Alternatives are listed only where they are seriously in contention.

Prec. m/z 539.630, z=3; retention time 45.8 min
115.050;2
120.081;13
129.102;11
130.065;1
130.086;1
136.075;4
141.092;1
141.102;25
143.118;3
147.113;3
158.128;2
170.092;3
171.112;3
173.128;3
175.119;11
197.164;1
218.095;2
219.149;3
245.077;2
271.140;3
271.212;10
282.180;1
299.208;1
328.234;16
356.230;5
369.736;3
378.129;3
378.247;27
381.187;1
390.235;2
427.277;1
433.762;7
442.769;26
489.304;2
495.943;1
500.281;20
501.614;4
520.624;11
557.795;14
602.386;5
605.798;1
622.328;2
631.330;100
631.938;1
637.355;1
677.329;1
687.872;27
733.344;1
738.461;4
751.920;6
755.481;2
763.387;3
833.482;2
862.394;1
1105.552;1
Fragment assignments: 175.119 = y1 +R; 755.481 = y6; 378.247 = y6^2+; 442.769 = y7^2+ +E; 500.281 = y8^2+ +D; 557.795 = y9^2+ +D; 631.330 = y10^2+ +F; 687.872 = y11^2+ +I; 356.230 = b2 +K(gg)I; 733.344 = b5 +FDD; 862.394 = b6 +E; 427.277 = y3-NH3; 738.461 = y6-NH3; 369.736 = y6-NH3^2+; 433.762 = y7-H2O^2+; 622.328 = y10-H2O^2+; 328.234 = a2; 245.077 = int. DE; 378.129 = int. FDD; 120.081 = imm. F
Candidate peptides:
- K(gg)IFDDEPTIIRR | very strong
Calculated monoisotopic mass: 1615.8682 Da; Bonds covered: 7 of 11; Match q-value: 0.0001; Order not shown by the fragments: P7-R11

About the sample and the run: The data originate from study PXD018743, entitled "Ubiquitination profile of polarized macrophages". Sample from Mus musculus. Experimental condition: material: macrophages; treatment: lipopolysaccharide; extract: K-ε-GG ubiquitin remnant peptide enrichment. The protease used was trypsin. Instrument: Q Exactive, HCD.